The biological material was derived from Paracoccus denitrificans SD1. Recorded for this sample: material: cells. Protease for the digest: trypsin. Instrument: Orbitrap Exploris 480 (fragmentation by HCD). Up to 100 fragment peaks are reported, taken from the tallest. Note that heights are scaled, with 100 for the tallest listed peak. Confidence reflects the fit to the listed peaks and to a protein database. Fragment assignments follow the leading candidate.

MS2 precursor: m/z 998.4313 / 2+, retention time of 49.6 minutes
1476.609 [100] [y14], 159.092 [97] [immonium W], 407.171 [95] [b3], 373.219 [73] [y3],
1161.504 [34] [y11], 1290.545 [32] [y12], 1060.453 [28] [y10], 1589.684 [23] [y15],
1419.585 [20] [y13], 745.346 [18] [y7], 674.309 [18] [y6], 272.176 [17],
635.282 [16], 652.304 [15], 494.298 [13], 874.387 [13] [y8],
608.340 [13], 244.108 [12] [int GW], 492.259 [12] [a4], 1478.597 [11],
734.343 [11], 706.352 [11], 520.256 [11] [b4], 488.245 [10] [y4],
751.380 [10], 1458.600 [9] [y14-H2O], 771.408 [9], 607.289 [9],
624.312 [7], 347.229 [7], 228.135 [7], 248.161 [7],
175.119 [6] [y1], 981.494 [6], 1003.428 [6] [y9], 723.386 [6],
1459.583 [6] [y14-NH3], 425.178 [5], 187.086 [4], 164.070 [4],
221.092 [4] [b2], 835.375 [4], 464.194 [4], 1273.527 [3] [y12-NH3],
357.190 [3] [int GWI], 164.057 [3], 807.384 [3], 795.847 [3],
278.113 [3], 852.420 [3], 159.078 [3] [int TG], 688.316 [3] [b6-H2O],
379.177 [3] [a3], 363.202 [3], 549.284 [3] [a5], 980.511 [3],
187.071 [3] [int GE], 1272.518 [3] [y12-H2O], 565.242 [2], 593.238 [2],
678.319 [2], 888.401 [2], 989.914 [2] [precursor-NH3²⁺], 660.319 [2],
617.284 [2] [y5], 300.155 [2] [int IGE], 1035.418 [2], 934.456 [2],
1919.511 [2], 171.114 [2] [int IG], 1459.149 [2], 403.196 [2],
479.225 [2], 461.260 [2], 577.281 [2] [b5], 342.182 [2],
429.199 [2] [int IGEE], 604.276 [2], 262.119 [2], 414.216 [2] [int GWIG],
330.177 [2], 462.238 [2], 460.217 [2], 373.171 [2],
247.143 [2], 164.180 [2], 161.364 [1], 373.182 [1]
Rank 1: YGWIGEETGEEAGEDPTR
Match confidence: almost certain, 99%
Modified residues: none
Elemental formula: C85H122N22O34
Monoisotopic mass: 1994.8494 Da
Precursor mass error: -0.7 ppm
Protein match: Inositol-1-monophosphatase (Pden_0707, A1AZX5)
Position in protein: 63-80
Species: Paracoccus denitrificans
Precursor neutral mass: 1994.848 Da
Order taken from the database: Y1-G2, P16-T17